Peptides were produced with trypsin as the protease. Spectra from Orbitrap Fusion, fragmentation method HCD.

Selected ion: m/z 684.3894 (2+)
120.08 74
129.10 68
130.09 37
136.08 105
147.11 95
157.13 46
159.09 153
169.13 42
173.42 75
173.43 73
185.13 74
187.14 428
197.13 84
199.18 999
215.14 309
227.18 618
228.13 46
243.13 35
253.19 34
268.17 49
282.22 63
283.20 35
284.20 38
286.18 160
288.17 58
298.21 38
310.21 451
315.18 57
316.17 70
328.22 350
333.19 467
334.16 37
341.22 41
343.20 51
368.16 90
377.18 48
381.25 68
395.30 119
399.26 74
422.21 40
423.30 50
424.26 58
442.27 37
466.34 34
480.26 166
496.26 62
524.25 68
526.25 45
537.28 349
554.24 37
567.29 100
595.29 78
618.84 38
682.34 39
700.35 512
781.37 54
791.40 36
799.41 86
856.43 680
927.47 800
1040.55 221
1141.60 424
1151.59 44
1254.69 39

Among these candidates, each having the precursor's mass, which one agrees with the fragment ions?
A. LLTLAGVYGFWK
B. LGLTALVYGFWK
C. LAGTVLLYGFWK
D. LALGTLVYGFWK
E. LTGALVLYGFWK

A

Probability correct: 99%
Identified fragments:
| m/z | ion |
|---|---|
| 120.08 | imm F |
| 129.10 | y1-H2O+ |
| 130.09 | y1-NH3+ |
| 136.08 | imm Y |
| 147.11 | y1+ |
| 157.13 | internal-LA-CO |
| 159.09 | imm W |
| 185.13 | internal-LA |
| 187.14 | internal-LT-CO |
| 197.13 | internal-LT-H2O |
| 199.18 | a2+ |
| 215.14 | internal-LT |
| 227.18 | b2+ |
| 228.13 | internal-AGV |
| 268.17 | internal-TLA-H2O |
| 286.18 | internal-TLA |
| 310.21 | b3-H2O+ |
| 315.18 | y2-H2O+ |
| 316.17 | y2-NH3+ |
| 328.22 | b3+ |
| 333.19 | y2+ |
| 334.16 | internal-FW |
| 341.22 | internal-LAGV |
| 343.20 | internal-TLAG |
| 368.16 | internal-YGF |
| 377.18 | internal-GVYG |
| 399.26 | internal-LTLA |
| 423.30 | b4-H2O+ |
| 480.26 | y3+ |
| 537.28 | y4+ |
| 554.24 | internal-YGFW |
| 618.84 | y11-H2O++ |
| 700.35 | y5+ |
| 799.41 | y6+ |
| 856.43 | y7+ |
| 927.47 | y8+ |
| 1040.55 | y9+ |
| 1141.60 | y10+ |
| 1254.69 | y11+ |